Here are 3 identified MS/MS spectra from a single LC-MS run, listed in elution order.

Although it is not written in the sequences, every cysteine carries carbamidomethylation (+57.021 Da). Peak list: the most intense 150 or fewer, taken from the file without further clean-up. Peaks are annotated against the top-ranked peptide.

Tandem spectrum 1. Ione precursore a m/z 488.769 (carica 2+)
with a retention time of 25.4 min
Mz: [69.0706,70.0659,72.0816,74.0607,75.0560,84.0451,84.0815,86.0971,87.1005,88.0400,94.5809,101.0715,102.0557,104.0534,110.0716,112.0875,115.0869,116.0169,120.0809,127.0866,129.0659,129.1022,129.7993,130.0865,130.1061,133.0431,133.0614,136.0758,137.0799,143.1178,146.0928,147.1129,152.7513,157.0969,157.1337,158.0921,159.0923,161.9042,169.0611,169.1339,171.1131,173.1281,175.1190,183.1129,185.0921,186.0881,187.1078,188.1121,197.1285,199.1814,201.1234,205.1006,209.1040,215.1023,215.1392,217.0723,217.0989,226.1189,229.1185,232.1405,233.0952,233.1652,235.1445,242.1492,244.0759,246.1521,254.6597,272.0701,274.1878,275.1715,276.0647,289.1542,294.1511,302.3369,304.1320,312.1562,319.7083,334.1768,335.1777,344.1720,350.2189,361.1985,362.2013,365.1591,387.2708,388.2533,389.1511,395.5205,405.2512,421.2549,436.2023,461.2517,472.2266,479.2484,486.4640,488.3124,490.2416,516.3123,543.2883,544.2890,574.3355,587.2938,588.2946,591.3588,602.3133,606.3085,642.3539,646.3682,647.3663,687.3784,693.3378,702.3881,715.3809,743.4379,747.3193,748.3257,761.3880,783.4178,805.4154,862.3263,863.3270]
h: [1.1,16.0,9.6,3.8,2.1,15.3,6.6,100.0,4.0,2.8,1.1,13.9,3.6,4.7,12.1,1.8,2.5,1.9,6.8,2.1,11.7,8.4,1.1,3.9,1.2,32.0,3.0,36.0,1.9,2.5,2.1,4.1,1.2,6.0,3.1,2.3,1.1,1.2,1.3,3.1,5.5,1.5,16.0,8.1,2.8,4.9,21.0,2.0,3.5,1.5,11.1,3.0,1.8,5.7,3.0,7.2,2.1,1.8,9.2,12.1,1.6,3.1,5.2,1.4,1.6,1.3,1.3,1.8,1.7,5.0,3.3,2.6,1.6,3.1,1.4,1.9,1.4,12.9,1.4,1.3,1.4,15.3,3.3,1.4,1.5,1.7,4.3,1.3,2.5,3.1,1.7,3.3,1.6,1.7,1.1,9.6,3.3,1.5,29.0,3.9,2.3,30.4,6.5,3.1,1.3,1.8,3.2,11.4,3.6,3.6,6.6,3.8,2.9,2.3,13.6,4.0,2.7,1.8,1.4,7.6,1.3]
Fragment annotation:
70.0659,immonium P
72.0816,immonium V
86.0971,immonium L/I
87.1005,immonium L/I+i
88.0400,immonium D
112.0875,immonium R-NH3
136.0758,immonium Y
137.0799,immonium Y+i
143.1178,a2
158.0921,y1-NH3
171.1131,b2
175.1190,y1
232.1405,y2
312.1562,int PVD
334.1768,b3
335.1777,b3+i
543.2883,y5
544.2890,y5+i
642.3539,y6
805.4154,y7
Interpretation: IGYVPVDGR isolated at M+1 (0.95)
Formula: C44H70N12O13
Bonds covered: 5 of 8
Precursor neutral mass: 975.523 Da (M+1 peak)

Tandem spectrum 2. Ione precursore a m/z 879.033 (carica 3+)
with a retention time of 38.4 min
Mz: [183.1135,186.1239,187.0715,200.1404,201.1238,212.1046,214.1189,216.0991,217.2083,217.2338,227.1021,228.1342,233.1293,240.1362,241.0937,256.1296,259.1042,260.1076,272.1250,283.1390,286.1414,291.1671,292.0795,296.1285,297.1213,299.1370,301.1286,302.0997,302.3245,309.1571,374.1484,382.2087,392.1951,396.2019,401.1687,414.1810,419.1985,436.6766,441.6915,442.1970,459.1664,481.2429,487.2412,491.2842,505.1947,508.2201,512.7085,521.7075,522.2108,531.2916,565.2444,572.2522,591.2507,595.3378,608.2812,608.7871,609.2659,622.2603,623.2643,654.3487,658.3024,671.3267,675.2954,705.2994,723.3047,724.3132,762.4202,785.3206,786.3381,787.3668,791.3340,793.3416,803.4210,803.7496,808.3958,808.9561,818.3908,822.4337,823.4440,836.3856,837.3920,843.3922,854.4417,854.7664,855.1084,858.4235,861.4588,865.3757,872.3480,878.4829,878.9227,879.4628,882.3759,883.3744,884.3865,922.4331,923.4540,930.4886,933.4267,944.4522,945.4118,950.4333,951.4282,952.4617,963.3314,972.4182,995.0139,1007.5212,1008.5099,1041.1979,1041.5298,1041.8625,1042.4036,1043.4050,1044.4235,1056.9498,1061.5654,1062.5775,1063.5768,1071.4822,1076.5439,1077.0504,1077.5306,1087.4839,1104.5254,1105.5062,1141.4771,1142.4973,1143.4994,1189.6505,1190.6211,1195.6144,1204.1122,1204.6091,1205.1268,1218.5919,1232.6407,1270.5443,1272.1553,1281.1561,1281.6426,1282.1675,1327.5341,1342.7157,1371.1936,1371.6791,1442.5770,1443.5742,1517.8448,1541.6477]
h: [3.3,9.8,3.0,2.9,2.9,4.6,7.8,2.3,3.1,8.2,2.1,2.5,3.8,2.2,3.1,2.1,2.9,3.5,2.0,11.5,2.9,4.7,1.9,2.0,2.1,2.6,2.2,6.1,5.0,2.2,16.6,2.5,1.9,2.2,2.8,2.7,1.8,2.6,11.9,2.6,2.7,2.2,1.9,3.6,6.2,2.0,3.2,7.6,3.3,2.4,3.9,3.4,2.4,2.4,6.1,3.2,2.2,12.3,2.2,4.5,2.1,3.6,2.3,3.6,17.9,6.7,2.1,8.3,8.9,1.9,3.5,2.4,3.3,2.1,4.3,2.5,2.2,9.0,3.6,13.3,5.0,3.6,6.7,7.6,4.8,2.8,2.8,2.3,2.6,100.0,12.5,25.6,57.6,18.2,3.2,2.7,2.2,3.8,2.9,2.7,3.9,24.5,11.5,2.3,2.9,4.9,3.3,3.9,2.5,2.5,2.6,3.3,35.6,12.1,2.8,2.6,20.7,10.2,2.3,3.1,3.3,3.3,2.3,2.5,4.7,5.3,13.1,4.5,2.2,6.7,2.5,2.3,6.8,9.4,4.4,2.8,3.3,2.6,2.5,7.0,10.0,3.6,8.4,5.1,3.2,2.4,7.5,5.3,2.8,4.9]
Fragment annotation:
186.1239,a2
214.1189,b2
272.1250,int VDG
286.1414,int GEV
299.1370,int PSN
302.0997,int DGE
374.1484,b3
401.1687,int VDGE
441.6915,y7^2
442.1970,y7^2+i
459.1664,int PSNC
512.7085,y8-H2O^2
521.7075,y8^2
522.2108,y8^2+i
565.2444,y4
572.2522,int PSNCI
622.2603,y5
623.2643,y5+i
785.3206,y6
872.3480,p-H2O^3
882.3759,y7
883.3744,y7+i
1042.4036,y8
1043.4050,y8+i
1056.9498,y18^2
1141.4771,y9
1270.5443,y10
1327.5341,y11
1442.5770,y12
1443.5742,y12+i
1541.6477,y13
Interpretation: NVCM(ox)PSNCIVDGEVCPYGTCER isolated at M+2 (0.85); another sequence or form (0.15)
Formula: C104H165N31O39S5
Bonds covered: 13 of 21
Precursor neutral mass: 2634.077 Da (M+2 peak)

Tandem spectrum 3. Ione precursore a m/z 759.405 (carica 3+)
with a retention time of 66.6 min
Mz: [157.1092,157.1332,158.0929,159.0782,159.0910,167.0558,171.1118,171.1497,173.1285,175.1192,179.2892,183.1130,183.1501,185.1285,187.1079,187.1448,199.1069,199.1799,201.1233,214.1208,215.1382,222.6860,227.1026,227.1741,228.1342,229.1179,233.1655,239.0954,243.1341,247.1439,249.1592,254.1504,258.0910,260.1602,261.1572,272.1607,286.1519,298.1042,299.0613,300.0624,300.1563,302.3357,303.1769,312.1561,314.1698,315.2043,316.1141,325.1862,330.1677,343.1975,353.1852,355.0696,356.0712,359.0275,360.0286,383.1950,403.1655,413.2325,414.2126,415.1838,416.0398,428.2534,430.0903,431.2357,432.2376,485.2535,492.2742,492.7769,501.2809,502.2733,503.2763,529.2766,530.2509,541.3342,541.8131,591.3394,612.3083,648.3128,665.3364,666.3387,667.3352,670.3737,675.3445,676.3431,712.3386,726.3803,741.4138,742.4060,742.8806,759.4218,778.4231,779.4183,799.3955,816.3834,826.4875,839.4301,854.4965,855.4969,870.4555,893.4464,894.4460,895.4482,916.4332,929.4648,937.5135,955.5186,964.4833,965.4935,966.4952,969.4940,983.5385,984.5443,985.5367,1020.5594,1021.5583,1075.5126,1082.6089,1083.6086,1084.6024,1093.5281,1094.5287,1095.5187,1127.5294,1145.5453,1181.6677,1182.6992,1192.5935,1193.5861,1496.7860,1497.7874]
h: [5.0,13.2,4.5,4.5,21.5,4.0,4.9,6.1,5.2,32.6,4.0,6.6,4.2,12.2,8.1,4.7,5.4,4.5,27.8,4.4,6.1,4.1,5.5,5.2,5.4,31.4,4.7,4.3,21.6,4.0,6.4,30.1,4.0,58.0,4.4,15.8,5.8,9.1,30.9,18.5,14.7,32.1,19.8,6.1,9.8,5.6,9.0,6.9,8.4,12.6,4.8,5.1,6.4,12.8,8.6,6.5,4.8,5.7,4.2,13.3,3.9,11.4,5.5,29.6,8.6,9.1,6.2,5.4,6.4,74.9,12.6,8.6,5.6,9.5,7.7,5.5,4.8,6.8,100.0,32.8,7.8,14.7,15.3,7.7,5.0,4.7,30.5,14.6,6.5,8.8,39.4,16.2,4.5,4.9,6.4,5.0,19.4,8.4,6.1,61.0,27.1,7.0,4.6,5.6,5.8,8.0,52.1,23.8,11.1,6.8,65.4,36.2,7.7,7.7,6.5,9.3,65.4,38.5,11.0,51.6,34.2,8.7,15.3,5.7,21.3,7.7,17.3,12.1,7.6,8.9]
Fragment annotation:
157.1092,y1-H2O
157.1332,int AL-CO
158.0929,y1-NH3
175.1192,y1
185.1285,int AL
199.1799,int LL-CO
201.1233,int EV-CO
215.1382,int LE-CO
227.1026,b2-NH3
227.1741,int LL
229.1179,int EV
243.1341,int LE
286.1519,y2-NH3
298.1042,int EAD-H2O
300.1563,int DAL
303.1769,y2
314.1698,int LEA
316.1141,int EAD
414.2126,y3-NH3
415.1838,int VEAD
428.2534,b4
431.2357,y3
432.2376,y3+i
492.2742,b9^2
492.7769,b9^2+i
502.2733,y4
503.2763,y4+i
541.3342,b5
541.8131,b10^2
591.3394,b11^2
648.3128,y5-NH3
665.3364,y5
666.3387,y5+i
670.3737,b6
741.4138,b7
778.4231,y6
854.4965,b8
855.4969,b8+i
893.4464,y7
894.4460,y7+i
895.4482,y7+2i
964.4833,y8
965.4935,y8+i
966.4952,y8+2i
983.5385,b9
984.5443,b9+i
1075.5126,y9-H2O
1082.6089,b10
1083.6086,b10+i
1084.6024,b10+2i
1093.5281,y9
1094.5287,y9+i
1181.6677,b11
1192.5935,y10
1496.7860,b14
1497.7874,b14+i
Interpretation: KDALLEALEVVEADIYAQQR isolated at M+2 (0.99)
Formula: C100H164N26O34
Bonds covered: 16 of 19
Precursor neutral mass: 2275.193 Da (M+2 peak)

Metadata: Organism(s): Giardia duodenalis assemblage B. The sample: strain: WBC6; material: trophozoites; genotype: wild type (untransfected); medium: modified TYI-S-33. Enzyme used for proteolysis: trypsin. Spectra from Q Exactive HF, fragmentation method HCD.